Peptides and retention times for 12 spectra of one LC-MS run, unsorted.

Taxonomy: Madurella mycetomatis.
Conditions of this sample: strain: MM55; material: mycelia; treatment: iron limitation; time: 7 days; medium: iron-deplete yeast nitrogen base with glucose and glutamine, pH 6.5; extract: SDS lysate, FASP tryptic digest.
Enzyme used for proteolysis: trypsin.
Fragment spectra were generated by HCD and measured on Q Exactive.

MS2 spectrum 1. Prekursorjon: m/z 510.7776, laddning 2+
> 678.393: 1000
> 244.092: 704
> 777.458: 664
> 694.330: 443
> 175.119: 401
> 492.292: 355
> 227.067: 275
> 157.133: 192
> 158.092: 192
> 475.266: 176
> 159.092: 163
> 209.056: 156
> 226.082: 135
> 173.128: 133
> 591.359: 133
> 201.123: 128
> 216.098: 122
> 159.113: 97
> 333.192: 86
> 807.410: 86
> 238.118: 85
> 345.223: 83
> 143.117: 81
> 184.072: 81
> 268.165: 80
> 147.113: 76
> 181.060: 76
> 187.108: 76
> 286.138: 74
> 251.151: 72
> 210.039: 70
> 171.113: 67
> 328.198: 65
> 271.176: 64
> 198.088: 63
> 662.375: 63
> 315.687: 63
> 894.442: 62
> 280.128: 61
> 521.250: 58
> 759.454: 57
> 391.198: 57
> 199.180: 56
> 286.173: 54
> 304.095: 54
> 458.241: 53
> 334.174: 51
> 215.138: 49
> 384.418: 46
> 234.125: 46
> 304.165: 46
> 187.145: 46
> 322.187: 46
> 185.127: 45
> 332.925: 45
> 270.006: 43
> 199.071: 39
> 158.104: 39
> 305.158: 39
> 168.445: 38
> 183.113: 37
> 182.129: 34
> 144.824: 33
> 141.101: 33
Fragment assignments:
mz,ion
175.119,y1+
345.223,y3+
492.292,y4+
591.359,y5+
678.393,y6+
777.458,y7+
244.092,b2+
158.092,y1-NH3+
271.176,y2-NH3+
328.198,y3-NH3+
475.266,y4-NH3+
759.454,y7-H2O+
226.082,b2-H2O+
227.067,b2-NH3+
216.098,a2+
143.117,int(GL-CO)
159.113,int(VS-CO)
171.113,int(GL)
187.108,int(VS)
268.165,int(VSV-H2O)
286.173,int(VSV)
304.165,int(VFG)
334.174,int(SVF)
391.198,int(SVFG)
Peptide candidates:
  DQVSVFGLR - 0.99
RT (min): 52.1

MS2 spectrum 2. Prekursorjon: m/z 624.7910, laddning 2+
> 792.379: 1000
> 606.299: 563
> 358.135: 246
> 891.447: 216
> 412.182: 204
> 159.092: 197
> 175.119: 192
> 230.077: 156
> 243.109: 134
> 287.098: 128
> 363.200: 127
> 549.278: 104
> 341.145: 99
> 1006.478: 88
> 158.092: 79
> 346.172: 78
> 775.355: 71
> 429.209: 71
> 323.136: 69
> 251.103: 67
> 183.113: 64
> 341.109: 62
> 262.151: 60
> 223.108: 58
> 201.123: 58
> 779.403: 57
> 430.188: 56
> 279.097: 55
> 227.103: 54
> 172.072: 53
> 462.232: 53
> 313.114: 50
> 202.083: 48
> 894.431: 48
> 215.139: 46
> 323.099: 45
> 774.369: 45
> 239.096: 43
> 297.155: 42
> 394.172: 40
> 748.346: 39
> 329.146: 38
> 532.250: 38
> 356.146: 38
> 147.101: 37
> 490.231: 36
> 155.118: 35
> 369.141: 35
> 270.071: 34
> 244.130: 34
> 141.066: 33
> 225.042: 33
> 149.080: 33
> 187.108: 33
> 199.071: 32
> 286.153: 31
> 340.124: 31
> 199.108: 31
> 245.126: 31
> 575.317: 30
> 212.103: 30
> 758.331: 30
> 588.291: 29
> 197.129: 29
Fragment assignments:
mz,ion
175.119,y1+
262.151,y2+
363.200,y3+
549.278,y4+
606.299,y5+
792.379,y6+
891.447,y7+
1006.478,y8+
243.109,b3+
358.135,b4+
158.092,y1-NH3+
245.126,y2-NH3+
346.172,y3-NH3+
532.250,y4-NH3+
588.291,y5-H2O+
774.369,y6-H2O+
775.355,y6-NH3+
340.124,b4-H2O+
341.109,b4-NH3+
172.072,int(GN)
202.083,int(ND-CO)
230.077,int(ND)
286.153,int(VW)
287.098,int(GND)
329.146,int(NDV)
430.188,int(WGW)
159.092,Imm-W
Peptide candidates:
  AGNDVWGWTSR - 0.99
Another precursor seems to contribute: AGNYEQALKDGFLATDR [z=3] - y4+ 462.232, y5+ 575.317, y7+ 779.403, y8+ 894.431
RT (min): 46.9

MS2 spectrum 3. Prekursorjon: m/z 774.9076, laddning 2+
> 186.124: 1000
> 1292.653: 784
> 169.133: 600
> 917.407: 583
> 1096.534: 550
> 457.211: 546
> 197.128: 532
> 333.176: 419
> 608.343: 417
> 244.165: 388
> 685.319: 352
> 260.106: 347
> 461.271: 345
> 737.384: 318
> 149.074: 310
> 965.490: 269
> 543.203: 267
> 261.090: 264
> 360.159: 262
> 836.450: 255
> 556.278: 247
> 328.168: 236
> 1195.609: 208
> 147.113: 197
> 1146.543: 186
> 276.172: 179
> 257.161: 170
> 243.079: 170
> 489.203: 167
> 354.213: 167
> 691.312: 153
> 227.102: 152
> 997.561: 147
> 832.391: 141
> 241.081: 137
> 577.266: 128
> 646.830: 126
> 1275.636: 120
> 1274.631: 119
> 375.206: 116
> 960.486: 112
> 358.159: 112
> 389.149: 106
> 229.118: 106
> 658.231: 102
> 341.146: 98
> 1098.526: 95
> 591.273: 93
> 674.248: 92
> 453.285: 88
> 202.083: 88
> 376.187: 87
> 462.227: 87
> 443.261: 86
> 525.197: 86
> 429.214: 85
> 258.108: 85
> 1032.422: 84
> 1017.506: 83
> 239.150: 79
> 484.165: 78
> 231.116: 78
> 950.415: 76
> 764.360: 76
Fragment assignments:
mz,ion
147.113,y1+
333.176,y3+
461.271,y4+
608.343,y5+
737.384,y6+
836.450,y7+
965.490,y8+
1096.534,y9+
1195.609,y10+
1292.653,y11+
646.830,y11++
257.161,b3+
354.213,b4+
453.285,b5+
443.261,y4-H2O+
1275.636,y11-NH3+
239.150,b3-H2O+
328.168,int(PVM)
358.159,int(EVE)
360.159,int(VME)
376.187,int(VEF)
457.211,int(PVME)
489.203,int(MEVE)
556.278,int(PVMEV)
685.319,int(PVMEVE)
Peptide candidates:
  AGKPVMEVEFKGEK - 0.99
RT (min): 22.1

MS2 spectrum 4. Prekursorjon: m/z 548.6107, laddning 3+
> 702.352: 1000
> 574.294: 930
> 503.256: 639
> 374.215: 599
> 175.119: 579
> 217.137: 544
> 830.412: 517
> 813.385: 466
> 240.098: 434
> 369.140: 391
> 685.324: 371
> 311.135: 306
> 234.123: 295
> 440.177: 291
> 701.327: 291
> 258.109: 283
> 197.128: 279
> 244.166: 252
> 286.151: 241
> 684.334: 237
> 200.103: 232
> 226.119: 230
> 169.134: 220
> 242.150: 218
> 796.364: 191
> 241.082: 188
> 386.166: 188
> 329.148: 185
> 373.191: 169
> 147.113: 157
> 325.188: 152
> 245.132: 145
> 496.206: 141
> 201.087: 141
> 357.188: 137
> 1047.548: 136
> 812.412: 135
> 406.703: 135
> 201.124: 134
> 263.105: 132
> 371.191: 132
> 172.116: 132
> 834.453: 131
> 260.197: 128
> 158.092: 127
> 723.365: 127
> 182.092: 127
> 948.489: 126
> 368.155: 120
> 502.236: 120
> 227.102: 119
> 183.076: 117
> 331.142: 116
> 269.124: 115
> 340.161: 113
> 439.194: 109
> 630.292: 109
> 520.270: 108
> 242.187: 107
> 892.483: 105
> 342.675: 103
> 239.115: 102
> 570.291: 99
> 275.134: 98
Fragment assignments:
mz,ion
175.119,y1+
374.215,y3+
503.256,y4+
574.294,y5+
702.352,y6+
830.412,y7+
245.132,b2+
373.191,b3+
502.236,b4+
630.292,b5+
701.327,b6+
158.092,y1-NH3+
286.151,y2-NH3+
357.188,y3-NH3+
685.324,y6-NH3+
342.675,y6-H2O++
813.385,y7-NH3+
406.703,y7-H2O++
217.137,a2+
183.076,int(AE-H2O)
200.103,int(QA)
201.087,int(AE)
240.098,int(QE-H2O)
242.150,int(LQ)
258.109,int(QE)
311.135,int(EQA-H2O)
329.148,int(EQA)
368.155,int(QEQ-H2O)
371.191,int(LQE)
386.166,int(QEQ)
Peptide candidates:
  MLQEQALQQAEAQR - 0.99
RT (min): 32.8

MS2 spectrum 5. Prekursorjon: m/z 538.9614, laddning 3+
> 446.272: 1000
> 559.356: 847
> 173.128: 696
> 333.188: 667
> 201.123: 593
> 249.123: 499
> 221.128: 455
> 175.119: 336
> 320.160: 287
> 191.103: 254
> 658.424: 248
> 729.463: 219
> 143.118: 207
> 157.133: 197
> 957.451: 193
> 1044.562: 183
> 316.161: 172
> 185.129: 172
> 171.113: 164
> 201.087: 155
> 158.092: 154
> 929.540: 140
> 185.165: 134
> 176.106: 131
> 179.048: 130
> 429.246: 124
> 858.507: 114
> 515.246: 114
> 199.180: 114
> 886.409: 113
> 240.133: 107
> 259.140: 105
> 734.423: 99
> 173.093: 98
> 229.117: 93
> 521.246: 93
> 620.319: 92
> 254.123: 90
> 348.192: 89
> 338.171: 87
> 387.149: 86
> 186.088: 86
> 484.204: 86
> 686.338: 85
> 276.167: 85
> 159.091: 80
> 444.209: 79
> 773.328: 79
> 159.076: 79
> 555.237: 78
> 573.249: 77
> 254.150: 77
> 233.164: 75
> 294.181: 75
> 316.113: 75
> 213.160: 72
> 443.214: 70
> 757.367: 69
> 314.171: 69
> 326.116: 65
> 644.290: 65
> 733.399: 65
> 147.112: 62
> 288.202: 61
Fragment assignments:
mz,ion
175.119,y1+
276.167,y2+
333.188,y3+
446.272,y4+
559.356,y5+
658.424,y6+
729.463,y7+
858.507,y8+
929.540,y9+
1044.562,y10+
185.129,b2+
314.171,b3+
443.214,b4+
686.338,b6+
757.367,b7+
886.409,b8+
957.451,b9+
158.092,y1-NH3+
259.140,y2-NH3+
316.161,y3-NH3+
429.246,y4-NH3+
157.133,a2+
143.118,int(AV-CO)
159.076,int(GT)
171.113,int(AV)
173.093,int(AE-CO)
185.165,int(VI-CO)
201.087,int(AE)
213.160,int(VI)
316.113,int(DAE)
387.149,int(DAEA)
444.209,int(EKDA)
Peptide candidates:
  LAEEKDAEAVILGTR - 0.99
RT (min): 40.8

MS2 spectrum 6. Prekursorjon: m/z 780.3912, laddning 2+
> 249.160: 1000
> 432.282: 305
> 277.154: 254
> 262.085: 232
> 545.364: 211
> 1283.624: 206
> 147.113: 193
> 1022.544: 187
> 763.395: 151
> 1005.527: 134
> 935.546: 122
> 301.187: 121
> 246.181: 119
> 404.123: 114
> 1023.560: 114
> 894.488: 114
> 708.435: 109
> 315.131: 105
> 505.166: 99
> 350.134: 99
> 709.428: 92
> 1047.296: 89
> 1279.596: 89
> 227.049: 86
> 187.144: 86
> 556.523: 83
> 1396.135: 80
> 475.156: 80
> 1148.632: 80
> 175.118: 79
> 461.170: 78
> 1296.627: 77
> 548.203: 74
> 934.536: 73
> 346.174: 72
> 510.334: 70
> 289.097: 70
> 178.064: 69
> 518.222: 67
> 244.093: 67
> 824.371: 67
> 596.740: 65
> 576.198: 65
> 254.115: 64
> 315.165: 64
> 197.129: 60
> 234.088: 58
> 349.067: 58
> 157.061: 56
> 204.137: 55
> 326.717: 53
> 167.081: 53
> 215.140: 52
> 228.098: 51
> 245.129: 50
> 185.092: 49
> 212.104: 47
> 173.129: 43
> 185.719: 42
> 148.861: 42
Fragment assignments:
mz,ion
147.113,y1+
246.181,y2+
432.282,y4+
545.364,y5+
708.435,y6+
894.488,y8+
1022.544,y9+
1283.624,y11+
277.154,b2+
1005.527,y9-NH3+
249.160,a2+
187.144,int(IT-CO)
197.129,int(IT-H2O)
215.140,int(IT)
234.088,int(TC(cam)-CO)
244.093,int(QD)
262.085,int(TC(cam))
289.097,int(C(cam)Q)
315.131,int(QDA)
350.134,int(DAY)
404.123,int(C(cam)QD)
475.156,int(C(cam)QDA)
Peptide candidates:
  YITC(cam)QDAYLSVVK - 0.99
RT (min): 48.6

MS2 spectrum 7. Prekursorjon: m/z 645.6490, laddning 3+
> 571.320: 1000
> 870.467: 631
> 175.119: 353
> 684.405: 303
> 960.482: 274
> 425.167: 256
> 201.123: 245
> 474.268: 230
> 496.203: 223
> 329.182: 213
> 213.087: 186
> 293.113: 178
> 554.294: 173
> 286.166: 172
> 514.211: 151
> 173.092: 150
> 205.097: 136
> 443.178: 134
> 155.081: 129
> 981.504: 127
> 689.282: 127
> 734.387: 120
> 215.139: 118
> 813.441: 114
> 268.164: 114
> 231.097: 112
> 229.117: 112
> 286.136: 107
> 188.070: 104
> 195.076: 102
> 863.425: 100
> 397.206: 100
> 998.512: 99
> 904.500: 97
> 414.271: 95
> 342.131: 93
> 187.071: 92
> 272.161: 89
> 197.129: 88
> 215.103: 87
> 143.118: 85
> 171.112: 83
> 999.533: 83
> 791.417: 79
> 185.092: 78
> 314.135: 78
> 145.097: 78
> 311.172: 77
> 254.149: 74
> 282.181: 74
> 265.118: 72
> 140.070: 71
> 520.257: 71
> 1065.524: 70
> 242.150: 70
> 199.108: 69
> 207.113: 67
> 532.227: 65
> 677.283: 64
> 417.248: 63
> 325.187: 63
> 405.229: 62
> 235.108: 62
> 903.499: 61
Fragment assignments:
mz,ion
175.119,y1+
417.248,y3+
474.268,y4+
571.320,y5+
286.166,y5++
684.405,y6+
813.441,y7+
870.467,y8+
231.097,b2+
532.227,b5+
554.294,y5-NH3+
981.504,y9-NH3+
213.087,b2-H2O+
342.131,b3-H2O+
443.178,b4-H2O+
514.211,b5-H2O+
677.283,b6-H2O+
143.118,int(GI-CO)
145.097,int(TA-CO)
155.081,int(PG)
171.112,int(GI)
173.092,int(TA)
187.071,int(GE)
207.113,int(AY-CO)
235.108,int(AY)
242.150,int(LQ)
265.118,int(YE-CO)
268.164,int(LPG)
293.113,int(YE)
397.206,int(GELP)
Peptide candidates:
  ETETAYELQGELPGIER - 0.99
RT (min): 56.5

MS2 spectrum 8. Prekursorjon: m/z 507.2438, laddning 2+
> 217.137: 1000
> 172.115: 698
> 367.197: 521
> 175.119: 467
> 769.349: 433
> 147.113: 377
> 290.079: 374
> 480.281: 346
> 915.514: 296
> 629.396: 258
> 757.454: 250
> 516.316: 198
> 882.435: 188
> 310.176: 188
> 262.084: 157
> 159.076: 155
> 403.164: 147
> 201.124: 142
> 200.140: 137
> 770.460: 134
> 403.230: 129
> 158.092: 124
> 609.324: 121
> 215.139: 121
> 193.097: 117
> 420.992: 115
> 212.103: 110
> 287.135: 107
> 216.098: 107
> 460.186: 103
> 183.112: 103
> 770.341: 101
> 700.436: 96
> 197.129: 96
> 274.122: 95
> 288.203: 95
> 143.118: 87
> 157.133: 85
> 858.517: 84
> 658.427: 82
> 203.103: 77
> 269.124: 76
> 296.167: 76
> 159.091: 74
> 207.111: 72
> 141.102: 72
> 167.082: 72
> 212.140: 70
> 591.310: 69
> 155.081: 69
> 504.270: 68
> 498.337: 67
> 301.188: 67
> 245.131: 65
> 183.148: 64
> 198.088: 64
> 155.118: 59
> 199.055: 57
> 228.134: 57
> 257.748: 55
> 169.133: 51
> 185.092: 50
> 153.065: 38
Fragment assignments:
mz,ion
147.113,y1+
310.176,y2+
367.197,y3+
480.281,y4+
609.324,y5+
769.349,y6+
882.435,y7+
245.131,b2+
591.310,y5-H2O+
217.137,a2+
403.164,int(LC(cam)E)
460.186,int(C(cam)ELG)
Peptide candidates:
  MLC(cam)ELGYK - 0.99
RT (min): 31.6

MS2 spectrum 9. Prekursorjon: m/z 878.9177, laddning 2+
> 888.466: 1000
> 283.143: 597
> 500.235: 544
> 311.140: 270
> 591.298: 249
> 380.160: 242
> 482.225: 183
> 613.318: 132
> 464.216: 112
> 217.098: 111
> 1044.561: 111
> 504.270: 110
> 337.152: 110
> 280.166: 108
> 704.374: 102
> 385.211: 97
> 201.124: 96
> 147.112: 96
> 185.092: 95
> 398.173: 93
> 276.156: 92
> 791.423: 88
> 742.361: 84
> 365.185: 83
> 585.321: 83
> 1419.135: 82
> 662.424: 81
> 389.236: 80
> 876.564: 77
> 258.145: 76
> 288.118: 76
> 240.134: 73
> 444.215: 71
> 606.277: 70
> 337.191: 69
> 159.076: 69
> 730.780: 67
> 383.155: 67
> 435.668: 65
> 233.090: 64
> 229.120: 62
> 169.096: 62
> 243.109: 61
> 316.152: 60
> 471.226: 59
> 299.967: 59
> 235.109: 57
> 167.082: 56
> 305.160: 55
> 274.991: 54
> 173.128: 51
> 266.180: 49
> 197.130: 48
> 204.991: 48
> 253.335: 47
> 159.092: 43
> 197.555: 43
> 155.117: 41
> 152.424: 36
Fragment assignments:
mz,ion
147.112,y1+
276.156,y2+
389.236,y3+
504.270,y4+
591.298,y5+
704.374,y6+
791.423,y7+
888.466,y8+
1044.561,y10+
311.140,b2+
398.173,b3+
258.145,y2-H2O+
380.160,b3-H2O+
283.143,a2+
159.076,int(SA)
167.082,int(PS-H2O)
173.128,int(SI-CO)
185.092,int(PS)
197.130,int(VP)
201.124,int(SI)
217.098,int(FS-H2O)
229.120,int(DI)
235.109,int(FS)
288.118,int(SAE)
316.152,int(ISD)
385.211,int(PSIS)
500.235,int(PSISD)
613.318,int(PSISDI)
Peptide candidates:
  YFSAEDGVPSISDIEK - 0.99
RT (min): 59.1

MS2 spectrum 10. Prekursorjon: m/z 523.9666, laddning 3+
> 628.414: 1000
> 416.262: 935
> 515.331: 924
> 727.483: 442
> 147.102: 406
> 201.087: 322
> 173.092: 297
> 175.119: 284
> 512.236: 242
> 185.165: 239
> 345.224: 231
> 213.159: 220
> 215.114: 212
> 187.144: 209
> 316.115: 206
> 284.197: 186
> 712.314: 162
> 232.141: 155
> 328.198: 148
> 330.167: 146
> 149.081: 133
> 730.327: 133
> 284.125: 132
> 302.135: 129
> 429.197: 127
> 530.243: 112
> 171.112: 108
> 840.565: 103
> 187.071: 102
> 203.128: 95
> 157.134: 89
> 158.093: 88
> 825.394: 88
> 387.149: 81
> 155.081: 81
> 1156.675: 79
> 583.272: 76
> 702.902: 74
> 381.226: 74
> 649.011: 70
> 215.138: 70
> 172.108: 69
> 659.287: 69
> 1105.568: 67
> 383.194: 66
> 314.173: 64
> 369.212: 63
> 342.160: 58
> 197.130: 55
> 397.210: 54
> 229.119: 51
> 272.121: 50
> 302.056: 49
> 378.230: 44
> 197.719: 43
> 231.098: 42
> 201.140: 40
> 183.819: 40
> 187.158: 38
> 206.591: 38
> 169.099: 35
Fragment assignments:
mz,ion
175.119,y1+
232.141,y2+
345.224,y3+
416.262,y4+
515.331,y5+
628.414,y6+
727.483,y7+
840.565,y8+
201.087,b2+
302.135,b3+
530.243,b5+
730.327,b7+
158.093,y1-NH3+
215.114,y2-NH3+
328.198,y3-NH3+
284.125,b3-H2O+
397.210,b4-H2O+
512.236,b5-H2O+
583.272,b6-H2O+
712.314,b7-H2O+
825.394,b8-H2O+
173.092,a2+
171.112,int(VA)
185.165,int(IV-CO)
187.071,int(DA)
187.144,int(TL-CO)
197.130,int(TL-H2O)
213.159,int(IV)
215.138,int(TL)
229.119,int(LD)
231.098,int(ET)
284.197,int(LVA)
314.173,int(AEI)
316.115,int(DAE)
330.167,int(TLD)
429.197,int(LDAE)
Peptide candidates:
  AETLDAEIVLVAIGR - 0.99
RT (min): 82.8

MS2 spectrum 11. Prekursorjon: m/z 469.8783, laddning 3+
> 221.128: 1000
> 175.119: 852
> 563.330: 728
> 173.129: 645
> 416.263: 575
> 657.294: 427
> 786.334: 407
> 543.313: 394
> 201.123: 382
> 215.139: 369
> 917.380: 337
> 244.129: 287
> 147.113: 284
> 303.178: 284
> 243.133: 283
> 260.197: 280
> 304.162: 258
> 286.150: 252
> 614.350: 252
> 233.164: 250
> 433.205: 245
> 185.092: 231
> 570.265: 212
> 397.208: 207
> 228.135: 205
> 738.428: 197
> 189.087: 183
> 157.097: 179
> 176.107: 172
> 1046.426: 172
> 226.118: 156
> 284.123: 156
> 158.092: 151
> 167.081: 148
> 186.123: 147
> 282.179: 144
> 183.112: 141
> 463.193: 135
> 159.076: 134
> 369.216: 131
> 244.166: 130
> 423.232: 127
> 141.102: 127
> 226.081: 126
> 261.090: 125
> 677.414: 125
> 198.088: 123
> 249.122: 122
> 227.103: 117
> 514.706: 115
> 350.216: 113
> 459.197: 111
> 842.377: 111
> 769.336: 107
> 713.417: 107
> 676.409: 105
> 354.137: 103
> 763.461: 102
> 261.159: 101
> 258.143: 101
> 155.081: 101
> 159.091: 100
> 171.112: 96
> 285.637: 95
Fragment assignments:
mz,ion
175.119,y1+
304.162,y2+
433.205,y3+
570.265,y4+
285.637,y4++
657.294,y5+
786.334,y6+
917.380,y7+
459.197,y7++
1046.426,y8+
249.122,b2+
158.092,y1-NH3+
286.150,y2-H2O+
514.706,y8-H2O++
221.128,a2+
Peptide candidates:
  TFLEMESHEER - 0.99
RT (min): 27.2

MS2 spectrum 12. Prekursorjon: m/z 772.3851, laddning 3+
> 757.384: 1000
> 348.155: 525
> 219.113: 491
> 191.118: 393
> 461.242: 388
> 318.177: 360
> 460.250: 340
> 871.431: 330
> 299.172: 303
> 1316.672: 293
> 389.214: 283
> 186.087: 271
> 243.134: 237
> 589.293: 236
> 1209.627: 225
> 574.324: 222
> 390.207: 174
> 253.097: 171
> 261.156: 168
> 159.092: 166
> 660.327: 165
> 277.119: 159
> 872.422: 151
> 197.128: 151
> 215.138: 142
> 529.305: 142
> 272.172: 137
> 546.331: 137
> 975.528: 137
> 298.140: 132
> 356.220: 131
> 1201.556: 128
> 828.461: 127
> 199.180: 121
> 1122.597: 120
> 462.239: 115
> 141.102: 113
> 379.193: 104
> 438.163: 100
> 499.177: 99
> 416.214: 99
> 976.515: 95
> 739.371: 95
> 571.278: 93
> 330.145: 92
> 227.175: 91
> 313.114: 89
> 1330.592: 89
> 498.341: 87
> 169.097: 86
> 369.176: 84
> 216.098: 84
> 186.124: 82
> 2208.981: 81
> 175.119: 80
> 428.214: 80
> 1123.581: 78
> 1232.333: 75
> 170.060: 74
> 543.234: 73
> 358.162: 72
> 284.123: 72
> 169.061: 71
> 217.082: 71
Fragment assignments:
mz,ion
261.156,y3+
318.177,y4+
389.214,y5+
460.250,y6+
589.293,y7+
660.327,y8+
757.384,y9+
379.193,y9++
871.431,y10+
1201.556,y13+
1330.592,y14+
219.113,b2+
348.155,b3+
461.242,b4+
574.324,b5+
1316.672,b12+
186.124,y2-H2O+
571.278,y7-H2O+
739.371,y9-H2O+
330.145,b3-H2O+
191.118,a2+
546.331,a5+
141.102,int(PA-CO)
169.097,int(PA)
186.087,int(GQ)
199.180,int(LL-CO)
215.138,int(EL-CO)
216.098,int(SQ)
227.175,int(LL)
243.134,int(EL)
277.119,int(FE)
298.140,int(PAE)
299.172,int(IGQ)
356.220,int(ELL)
358.162,int(IED)
369.176,int(PAEA)
428.214,int(GQIE)
Peptide candidates:
  AFELLIGQIEDSQNPAEAAGGGK - 0.99
Another precursor seems to contribute: WM(ox)SFFNSELLPR [z=2] - y1+ 175.119, y2+ 272.172, y4+ 498.341, y7+ 828.461, y8+ 975.528, y9+ 1122.597, y10+ 1209.627
RT (min): 73.9